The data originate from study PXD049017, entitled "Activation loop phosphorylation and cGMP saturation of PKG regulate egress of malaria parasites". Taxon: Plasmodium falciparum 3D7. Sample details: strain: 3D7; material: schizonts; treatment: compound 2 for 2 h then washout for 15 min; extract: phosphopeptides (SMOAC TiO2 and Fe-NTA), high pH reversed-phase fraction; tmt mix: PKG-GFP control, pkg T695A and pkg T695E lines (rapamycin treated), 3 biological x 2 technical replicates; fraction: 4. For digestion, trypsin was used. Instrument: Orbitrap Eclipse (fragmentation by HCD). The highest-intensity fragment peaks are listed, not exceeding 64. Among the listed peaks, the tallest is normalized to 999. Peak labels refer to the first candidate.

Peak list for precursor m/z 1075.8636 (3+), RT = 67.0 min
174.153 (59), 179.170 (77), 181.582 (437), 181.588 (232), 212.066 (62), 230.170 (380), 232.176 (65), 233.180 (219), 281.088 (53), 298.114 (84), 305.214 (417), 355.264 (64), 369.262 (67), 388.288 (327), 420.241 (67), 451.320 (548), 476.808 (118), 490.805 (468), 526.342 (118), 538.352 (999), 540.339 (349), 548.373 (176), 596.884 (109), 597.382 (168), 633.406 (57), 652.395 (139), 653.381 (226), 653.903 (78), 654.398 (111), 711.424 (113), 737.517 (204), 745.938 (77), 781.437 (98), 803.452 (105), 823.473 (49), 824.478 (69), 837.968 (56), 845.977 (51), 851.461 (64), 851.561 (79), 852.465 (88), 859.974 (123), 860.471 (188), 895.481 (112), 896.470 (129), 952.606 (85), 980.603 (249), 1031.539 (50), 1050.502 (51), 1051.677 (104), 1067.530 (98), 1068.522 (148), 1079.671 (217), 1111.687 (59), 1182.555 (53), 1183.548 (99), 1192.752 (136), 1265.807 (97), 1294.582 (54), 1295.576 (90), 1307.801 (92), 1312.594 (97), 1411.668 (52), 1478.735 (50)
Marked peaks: 451.320: y1; 538.352: y2; 652.395: y3; 781.437: y4; 895.481: y5; 1067.530: y7; 1182.555: y8; 737.517: b1; 369.262: b1(2+); 851.561: b2; 980.603: b3; 490.805: b3(2+); 1079.671: b4; 540.339: b4(2+); 1192.752: b5; 596.884: b5(2+); 653.903: b6(2+); 1050.502: y7-NH3; 1294.582: y9-NH3; 952.606: a3; 1051.677: a4; 305.214: cleaved tag
Leading candidate: (+304.21)-K(+304.21)NEVLNNS(+79.97)NNVEDGDNENSK(+304.21)
ID confidence: very strong
Molecular formula: C111[13C]21H217N32[15N]6O52P
Calculated monoisotopic mass: 3224.5768 Da
Intensity explained: 48%
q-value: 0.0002
Species: Plasmodium falciparum
Precursor neutral mass: 3224.569 Da
Order taken from the database: N7-E12, G14-D15